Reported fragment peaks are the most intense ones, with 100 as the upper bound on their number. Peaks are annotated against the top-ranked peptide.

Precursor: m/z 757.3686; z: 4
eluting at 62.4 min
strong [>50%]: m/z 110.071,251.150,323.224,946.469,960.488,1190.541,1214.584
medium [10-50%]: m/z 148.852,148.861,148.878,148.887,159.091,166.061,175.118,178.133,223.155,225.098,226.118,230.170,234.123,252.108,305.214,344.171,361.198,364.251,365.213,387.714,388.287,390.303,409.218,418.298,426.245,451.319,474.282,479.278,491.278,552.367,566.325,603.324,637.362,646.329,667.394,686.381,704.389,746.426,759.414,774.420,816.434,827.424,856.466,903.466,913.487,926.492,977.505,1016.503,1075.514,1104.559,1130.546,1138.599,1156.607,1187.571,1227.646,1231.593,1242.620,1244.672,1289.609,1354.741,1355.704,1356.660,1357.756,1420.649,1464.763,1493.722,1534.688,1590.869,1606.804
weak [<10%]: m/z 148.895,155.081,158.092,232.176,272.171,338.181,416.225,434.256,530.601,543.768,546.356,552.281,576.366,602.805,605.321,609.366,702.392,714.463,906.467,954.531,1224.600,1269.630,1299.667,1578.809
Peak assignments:
175.118	y1 +R
361.198	y2 +W
474.282	y3 +I
603.324	y4 +E
702.392	y5 +V
759.414	y6 +G
816.434	y7 +G
903.466	y8 +S
960.488	y9 +G
1075.514	y10 +D
1190.541	y11 +D
1289.609	y12 +V
1420.649	y13 +M
1534.688	y14 +N
418.298	b1 +(+304.21)-L
365.213	b4(2+) +HSS
954.531	b6 +PQ
1156.607	b8 +MA
1227.646	b9 +A
1355.704	b10 +Q
1606.804	b12 +HN
158.092	y1-NH3
344.171	y2-NH3
1138.599	b8-H2O
605.321	b9-H2O(2+)
390.303	a1
1578.809	a12
110.071	Imm-H
159.091	Imm-W
305.214	cleaved tag
Peptide: (+304.21)-LHSSPQMAAQHNMVDDGSGGVEIWR
Conf.: very strong, 99%
Not ruled out: none found
Chemical formula: C122[13C]7H201N37[15N]2O41S2 | Monoisotopic mass: 3025.4459 Da | Error: -0.2 ppm | Matched intensity: 39% | Bonds covered: 20 of 24 | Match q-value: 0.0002 | Source protein: Scinderin (Scin, Q60604) | Observed mass: 3025.445 Da | Stretches of unproven order: H2-S4, P5-Q6, M7-A8

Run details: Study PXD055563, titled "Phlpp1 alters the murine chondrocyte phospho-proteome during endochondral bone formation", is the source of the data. The sample comes from Mus musculus. Sample conditions: material: chondrocytes; extract: total protein (unenriched); fraction: 03. Peptides were generated by digestion with trypsin. The peptides were measured on Orbitrap Fusion Lumos.